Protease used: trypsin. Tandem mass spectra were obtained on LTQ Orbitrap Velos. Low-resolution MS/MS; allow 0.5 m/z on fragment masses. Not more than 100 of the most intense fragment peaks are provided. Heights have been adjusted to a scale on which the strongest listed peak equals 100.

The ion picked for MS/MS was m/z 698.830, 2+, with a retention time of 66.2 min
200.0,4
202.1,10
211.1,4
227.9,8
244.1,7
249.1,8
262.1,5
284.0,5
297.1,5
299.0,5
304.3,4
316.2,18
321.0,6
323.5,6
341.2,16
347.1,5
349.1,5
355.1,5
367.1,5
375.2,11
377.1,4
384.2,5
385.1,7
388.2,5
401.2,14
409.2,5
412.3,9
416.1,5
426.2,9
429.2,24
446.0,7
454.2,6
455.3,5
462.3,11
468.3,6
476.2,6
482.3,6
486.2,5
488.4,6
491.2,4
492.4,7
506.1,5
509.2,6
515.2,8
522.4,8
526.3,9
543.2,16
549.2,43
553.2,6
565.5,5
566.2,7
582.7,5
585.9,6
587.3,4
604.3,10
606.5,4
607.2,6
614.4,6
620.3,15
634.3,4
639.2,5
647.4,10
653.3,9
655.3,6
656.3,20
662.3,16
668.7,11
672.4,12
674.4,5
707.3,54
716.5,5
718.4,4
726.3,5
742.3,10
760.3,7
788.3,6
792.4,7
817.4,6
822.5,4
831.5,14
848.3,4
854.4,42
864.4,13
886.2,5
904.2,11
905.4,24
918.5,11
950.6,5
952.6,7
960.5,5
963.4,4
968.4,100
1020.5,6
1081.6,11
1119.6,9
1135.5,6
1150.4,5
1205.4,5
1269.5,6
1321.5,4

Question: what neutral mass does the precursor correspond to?
In daltons, 1395.645, from (m/z − 1.00728) × 2.

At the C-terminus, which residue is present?
The residue is arginine (R).

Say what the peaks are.
202.1 = b2 | 304.3 = y2 | 316.2 = b3 | 375.2 = y3 | 401.2 = a4 | 412.3 = b4-NH3 | 429.2 = b4 | 462.3 = y4 | 515.2 = a5 | 526.3 = b5-NH3 | 543.2 = b5 | 549.2 = y5 | 620.3 = y6 | 655.3 = y12^2 | 662.3 = a6 | 672.4 = b6-H2O | 707.3 = y7 | 760.3 = b7-NH3 | 848.3 = b8 | 854.4 = y8 | 968.4 = y9 | 1081.6 = y10

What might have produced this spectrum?
SNNINFSASSAER
Certainty: very strong, 99%

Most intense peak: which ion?
Ion y9 is the peak at m/z 968.4: the last 9 residues (NFSASSAER), charge 1+.

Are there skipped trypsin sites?
No, none.

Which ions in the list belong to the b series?
b2, b3, b4, b5 and b8.